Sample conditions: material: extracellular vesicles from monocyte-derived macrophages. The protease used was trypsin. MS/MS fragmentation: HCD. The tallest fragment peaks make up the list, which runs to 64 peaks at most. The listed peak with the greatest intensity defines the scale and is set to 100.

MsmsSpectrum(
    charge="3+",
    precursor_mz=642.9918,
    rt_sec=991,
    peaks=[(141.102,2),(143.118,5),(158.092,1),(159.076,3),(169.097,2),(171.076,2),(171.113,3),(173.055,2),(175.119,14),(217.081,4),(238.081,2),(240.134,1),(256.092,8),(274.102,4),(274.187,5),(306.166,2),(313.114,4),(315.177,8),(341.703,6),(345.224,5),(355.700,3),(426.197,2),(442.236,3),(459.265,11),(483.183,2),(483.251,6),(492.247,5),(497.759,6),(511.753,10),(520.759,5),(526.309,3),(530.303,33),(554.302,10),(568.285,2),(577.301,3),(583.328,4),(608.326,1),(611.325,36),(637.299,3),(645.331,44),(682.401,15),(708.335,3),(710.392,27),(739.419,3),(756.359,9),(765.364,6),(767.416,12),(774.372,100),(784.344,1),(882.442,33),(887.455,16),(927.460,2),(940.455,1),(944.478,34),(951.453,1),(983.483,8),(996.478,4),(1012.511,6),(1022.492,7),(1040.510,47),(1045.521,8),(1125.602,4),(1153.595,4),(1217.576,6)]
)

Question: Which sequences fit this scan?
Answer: SARPAAGVGDTGIEDANAVR (firm)

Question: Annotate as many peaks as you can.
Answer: 141.102 [int. PA-CO], 143.118 [int. GI-CO], 158.092 [b3++], 159.076 [b2], 169.097 [int. PA], 171.113 [int. GI], 173.055 [int. GD], 175.119 [y1], 217.081 [int. DT], 240.134 [int. PAA], 256.092 [int. GDT-H2O], 274.102 [int. GDT], 274.187 [y2], 306.166 [b7++], 315.177 [b3], 345.224 [y3], 355.700 [b8++], 442.236 [y4-NH3], 459.265 [y4], 492.247 [b11++], 511.753 [b12-H2O++], 520.759 [b12++], 526.309 [a6], 530.303 [y5], 554.302 [b6], 577.301 [b13++], 583.328 [a7], 611.325 [b7], 645.331 [y6], 682.401 [a8], 710.392 [b8], 739.419 [a9], 756.359 [y7-H2O], 767.416 [b9], 774.372 [y7], 882.442 [b10], 887.455 [y8], 944.478 [y9], 983.483 [b11], 1012.511 [a12], 1022.492 [b12-H2O], 1040.510 [b12], 1045.521 [y10], 1125.602 [a13], 1153.595 [b13], 1217.576 [y12]

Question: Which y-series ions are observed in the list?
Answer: y1, y2, y3, y4, y5, y6, y7, y8, y9, y10 and y12.